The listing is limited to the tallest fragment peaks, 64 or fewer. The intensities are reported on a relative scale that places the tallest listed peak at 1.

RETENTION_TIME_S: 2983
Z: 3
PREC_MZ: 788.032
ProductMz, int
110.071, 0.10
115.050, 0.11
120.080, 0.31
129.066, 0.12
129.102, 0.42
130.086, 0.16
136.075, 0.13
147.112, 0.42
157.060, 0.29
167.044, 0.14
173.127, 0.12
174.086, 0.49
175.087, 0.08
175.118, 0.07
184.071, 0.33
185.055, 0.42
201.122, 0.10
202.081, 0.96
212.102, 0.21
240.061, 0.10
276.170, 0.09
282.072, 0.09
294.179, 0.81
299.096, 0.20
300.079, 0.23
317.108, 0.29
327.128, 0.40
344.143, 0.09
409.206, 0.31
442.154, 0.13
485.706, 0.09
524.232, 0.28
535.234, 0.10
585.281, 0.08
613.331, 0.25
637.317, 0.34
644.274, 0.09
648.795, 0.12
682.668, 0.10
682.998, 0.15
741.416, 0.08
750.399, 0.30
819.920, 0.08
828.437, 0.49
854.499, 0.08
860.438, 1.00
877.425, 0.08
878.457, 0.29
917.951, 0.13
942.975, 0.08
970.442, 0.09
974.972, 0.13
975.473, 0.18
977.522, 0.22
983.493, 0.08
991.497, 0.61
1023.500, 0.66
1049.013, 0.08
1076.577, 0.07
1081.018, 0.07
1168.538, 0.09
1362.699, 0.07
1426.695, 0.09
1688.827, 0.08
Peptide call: NSDPNDPNREM[Oxidation]VVQLLDDFK
Match confidence: almost certain, 99%
Modified residues: oxidation on M11
Molecular formula: C99H156N28O37S
Theoretical neutral mass: 2361.0907 Da
Explained intensity: 79%
Bond coverage: 13 of 19
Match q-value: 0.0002
Source protein: SRSF protein kinase 1 (SRPK1, Q96SB4)
Protein positions: 133-152
Precursor neutral mass: 2361.074 Da
Interpreted peaks:
ion	m/z
y14 2+	860.44
b2	202.08
y2	294.18
y17 2+	1023.50
y17-CH4SO 2+	991.50
a2	174.09
y14-CH4SO 2+	828.44
y1	147.11
y1-H2O	129.10
b2-NH3	185.06
internal-DPN	327.13
y5	637.32
b2-H2O	184.07
imm F	120.08
y3	409.21
y6	750.40
b3	317.11
y7	878.46
y4	524.23
b3-NH3	300.08
y8	977.52
internal-PN	212.10
b3-H2O	299.10
y16 2+ isotope	975.47
y1-NH3	130.09
y17 3+ isotope	683.00
y16 2+	974.97
y15 2+	917.95
internal-DPND	442.15
y17 3+	682.67
y2-H2O	276.17
internal-PNREM[Oxidation]	644.27
internal-LDD	344.14
y18-CH4SO 2+	1049.01
y16-CH4SO 2+	942.98
y18 2+	1081.02

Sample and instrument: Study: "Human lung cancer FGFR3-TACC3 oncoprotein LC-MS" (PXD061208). This sample is of Homo sapiens origin. The sample: strain: A549; material: cell lysate immunoprecipitate; extract: anti-FLAG immunoprecipitation. Cleavage enzyme: trypsin. Which instrument and fragmentation? Orbitrap Exploris 480 and HCD.